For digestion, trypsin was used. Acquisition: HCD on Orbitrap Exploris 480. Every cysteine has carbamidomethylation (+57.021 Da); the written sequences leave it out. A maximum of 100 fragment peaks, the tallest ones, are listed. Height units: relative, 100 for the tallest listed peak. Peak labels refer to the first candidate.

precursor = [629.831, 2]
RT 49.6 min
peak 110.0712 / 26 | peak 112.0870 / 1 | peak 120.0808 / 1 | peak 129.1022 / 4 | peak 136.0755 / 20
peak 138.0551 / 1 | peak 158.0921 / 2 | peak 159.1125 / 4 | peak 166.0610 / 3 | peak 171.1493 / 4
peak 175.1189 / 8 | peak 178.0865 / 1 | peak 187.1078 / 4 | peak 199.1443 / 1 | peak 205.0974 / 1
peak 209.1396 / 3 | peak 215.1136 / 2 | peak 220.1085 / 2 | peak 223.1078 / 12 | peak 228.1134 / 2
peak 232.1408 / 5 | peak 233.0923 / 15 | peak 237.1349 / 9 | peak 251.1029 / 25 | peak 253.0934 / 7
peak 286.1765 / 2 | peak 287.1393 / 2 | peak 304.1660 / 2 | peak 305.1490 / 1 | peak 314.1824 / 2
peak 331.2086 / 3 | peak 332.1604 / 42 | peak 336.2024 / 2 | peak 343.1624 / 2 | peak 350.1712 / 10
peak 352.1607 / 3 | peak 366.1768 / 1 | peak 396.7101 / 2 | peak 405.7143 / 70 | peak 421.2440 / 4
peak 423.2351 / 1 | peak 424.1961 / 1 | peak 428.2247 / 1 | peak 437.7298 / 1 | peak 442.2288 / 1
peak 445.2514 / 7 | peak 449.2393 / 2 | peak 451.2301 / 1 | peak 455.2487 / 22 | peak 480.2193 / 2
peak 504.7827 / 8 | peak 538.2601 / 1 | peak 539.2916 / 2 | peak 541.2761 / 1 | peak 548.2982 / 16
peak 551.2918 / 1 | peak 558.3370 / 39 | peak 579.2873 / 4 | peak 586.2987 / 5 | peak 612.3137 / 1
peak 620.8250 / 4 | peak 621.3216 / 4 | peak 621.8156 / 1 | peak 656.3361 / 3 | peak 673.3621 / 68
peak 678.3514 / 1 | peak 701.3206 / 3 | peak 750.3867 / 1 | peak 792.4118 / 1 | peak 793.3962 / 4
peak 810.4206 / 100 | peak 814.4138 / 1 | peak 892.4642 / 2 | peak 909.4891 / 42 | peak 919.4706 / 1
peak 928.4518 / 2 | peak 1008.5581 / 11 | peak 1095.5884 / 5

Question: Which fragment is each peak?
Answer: imm H (110.0712) | imm R-NH3 (112.0870) | imm Y (136.0755) | y1-NH3 (158.0921) | internal SV-CO (159.1125) | internal VV-CO (171.1493) | y1 (175.1189) | internal SV (187.1078) | internal VV (199.1443) | internal VH-CO (209.1396) | y2-NH3 (215.1136) | a2 (223.1078) | y2 (232.1408) | b2-H2O (233.0923) | internal VH (237.1349) | b2 (251.1029) | internal HD (253.0934) | internal SVV (286.1765) | y3-NH3 (314.1824) | y3 (331.2086) | b3-H2O (332.1604) | internal VVH (336.2024) | internal DLN (343.1624) | b3 (350.1712) | internal VHD (352.1607) | internal HDL (366.1768) | y7-H2O^2+ (396.7101) | y7^2+ (405.7143) | a4 (421.2440) | internal SVVH (423.2351) | y4-NH3 (428.2247) | internal DLNV (442.2288) | y4 (445.2514) | b4 (449.2393) | internal VVHD (451.2301) | y8^2+ (455.2487) | internal HDLN (480.2193) | y9^2+ (504.7827) | y10-H2O^2+ (539.2916) | y10^2+ (548.2982) | y5 (558.3370) | b5 (586.2987) | parent-H2O^2+ (620.8250) | parent-NH3^2+ (621.3216) | y6-NH3 (656.3361) | y6 (673.3621) | b6 (701.3206) | y7-H2O (792.4118) | y7-NH3 (793.3962) | y7 (810.4206) | b7 (814.4138) | y8-NH3 (892.4642) | y8 (909.4891) | b8 (928.4518) | y9 (1008.5581) | y10 (1095.5884)

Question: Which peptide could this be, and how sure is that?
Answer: YSVVHDLNVGR (firm, 99%)

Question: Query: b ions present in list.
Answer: b2, b3, b4, b5, b6, b7 and b8.

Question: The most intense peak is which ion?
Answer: m/z 810.4206 = y7; the last 7 residues (HDLNVGR), charge 1+.

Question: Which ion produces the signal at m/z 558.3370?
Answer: The peak at m/z 558.3370 is assigned to y5, which represents the last 5 residues (LNVGR), charge 1+.

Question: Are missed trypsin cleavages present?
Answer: None were missed.